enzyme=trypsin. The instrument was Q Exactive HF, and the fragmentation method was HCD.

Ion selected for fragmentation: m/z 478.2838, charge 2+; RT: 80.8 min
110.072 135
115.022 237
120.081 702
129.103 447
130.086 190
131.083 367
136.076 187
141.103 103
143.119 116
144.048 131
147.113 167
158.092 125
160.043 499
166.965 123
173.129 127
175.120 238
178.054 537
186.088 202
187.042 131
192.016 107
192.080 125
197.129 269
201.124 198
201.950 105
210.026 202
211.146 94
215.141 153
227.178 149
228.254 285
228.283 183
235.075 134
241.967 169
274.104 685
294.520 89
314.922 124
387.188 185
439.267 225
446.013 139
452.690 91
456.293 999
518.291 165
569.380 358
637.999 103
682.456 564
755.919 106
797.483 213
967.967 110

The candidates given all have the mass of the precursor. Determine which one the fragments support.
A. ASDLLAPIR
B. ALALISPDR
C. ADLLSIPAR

A
For the b and y ions, the match counts are 7 for A, 1 for B and 2 for C.

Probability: 0.99
Marked peaks:
y4: 456.293
b3: 274.104
y6: 682.456
a2: 131.083
y5: 569.380
y1: 175.120
y4-NH3: 439.267
y7: 797.483
b4: 387.188
y1-NH3: 158.092